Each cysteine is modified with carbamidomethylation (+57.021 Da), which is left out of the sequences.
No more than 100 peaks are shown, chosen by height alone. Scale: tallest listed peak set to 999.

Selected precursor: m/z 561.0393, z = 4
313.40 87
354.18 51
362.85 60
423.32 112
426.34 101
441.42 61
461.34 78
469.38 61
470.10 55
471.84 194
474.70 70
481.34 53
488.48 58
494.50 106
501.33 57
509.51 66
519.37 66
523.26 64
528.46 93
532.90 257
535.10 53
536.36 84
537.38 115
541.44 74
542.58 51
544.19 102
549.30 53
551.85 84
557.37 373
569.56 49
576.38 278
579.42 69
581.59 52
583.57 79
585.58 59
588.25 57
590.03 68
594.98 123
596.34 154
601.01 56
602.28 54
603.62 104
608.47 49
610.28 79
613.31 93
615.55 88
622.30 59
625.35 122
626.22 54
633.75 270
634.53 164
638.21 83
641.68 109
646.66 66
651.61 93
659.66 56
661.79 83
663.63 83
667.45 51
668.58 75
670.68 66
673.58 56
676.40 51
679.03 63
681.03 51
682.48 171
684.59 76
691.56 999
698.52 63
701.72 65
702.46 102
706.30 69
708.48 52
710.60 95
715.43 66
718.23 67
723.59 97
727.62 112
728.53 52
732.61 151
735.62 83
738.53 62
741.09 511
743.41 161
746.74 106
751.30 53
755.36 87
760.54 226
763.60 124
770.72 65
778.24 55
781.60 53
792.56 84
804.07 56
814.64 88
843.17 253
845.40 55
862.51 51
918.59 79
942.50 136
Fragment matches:
576.38: y10++
633.75: y11++
691.56: y12++
741.09: y13++
814.64: y14++
843.17: y15++
557.37: b5
596.34: b6-H2O
743.41: b7-H2O
Putative peptide: QLESVGFVDDSGNLKSPHRR (good, 90%)
PTMs: none
Formula: C95H153N31O32
Error: -0.8 ppm
Bonds covered: 6 of 19
From protein: Rab11 family-interacting protein 2 isoform X1 (RAB11FIP2, A0A6J0T0E7)
Protein positions: 288-307
Organism: Pogona vitticeps
Observed mass: 2240.128 Da
Residues the ladder does not order: Q1-V5, S11-R20

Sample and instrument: organism=Pogona vitticeps. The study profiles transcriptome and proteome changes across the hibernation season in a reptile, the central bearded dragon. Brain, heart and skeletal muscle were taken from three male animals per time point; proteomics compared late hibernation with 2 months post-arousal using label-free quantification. Digestion of the proteins employed trypsin. Instrument: Orbitrap Fusion Lumos. Fragment tolerance: 0.5 m/z.